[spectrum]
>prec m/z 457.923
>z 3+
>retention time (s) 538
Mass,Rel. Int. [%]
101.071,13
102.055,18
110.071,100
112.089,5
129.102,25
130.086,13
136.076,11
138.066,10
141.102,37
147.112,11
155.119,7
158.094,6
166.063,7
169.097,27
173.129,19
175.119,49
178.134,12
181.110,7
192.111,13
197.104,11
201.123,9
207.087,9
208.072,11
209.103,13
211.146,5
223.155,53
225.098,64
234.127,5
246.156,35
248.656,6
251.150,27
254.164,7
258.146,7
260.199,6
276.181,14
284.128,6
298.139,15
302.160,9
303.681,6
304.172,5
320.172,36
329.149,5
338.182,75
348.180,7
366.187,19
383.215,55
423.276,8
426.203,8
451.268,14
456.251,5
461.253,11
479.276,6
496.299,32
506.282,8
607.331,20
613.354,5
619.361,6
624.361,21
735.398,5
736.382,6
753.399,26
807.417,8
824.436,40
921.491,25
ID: LSHLPAEQLHAR (prob. 99%)
Calculated monoisotopic mass: 1370.7419 Da
Cleavages seen: 10 of 11
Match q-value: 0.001
Source protein: Succinate dehydrogenase flavoprotein subunit 1 SDH1 (CSKR_112810, A0A8T1MTS0)
Order not fixed by the main ion series: L1-S2
Ions assigned:
mz,ion
175.119,y1
246.156,y2
383.215,y3
192.111,y3++
496.299,y4
248.656,y4++
624.361,y5
753.399,y6
824.436,y7
921.491,y8
461.253,y8++
201.123,b2
338.182,b3
451.268,b4
619.361,b6
158.094,y1-NH3
366.187,y3-NH3
479.276,y4-NH3
607.331,y5-NH3
304.172,y5-NH3++
807.417,y7-NH3
320.172,b3-H2O
173.129,a2
141.102,internal PA-CO
169.097,internal PA
181.110,internal HA-CO
197.104,internal SH-CO
207.087,internal SH-H2O
209.103,internal HA
223.155,internal HL-CO
225.098,internal SH
251.150,internal HL
298.139,internal PAE
101.071,immonium Q
102.055,immonium E
110.071,immonium H

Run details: Species in the dataset: Rattus norvegicus and Clonorchis sinensis. Sample details: time: adult stage. Digestion of the proteins employed trypsin. Acquired on LTQ Orbitrap Elite.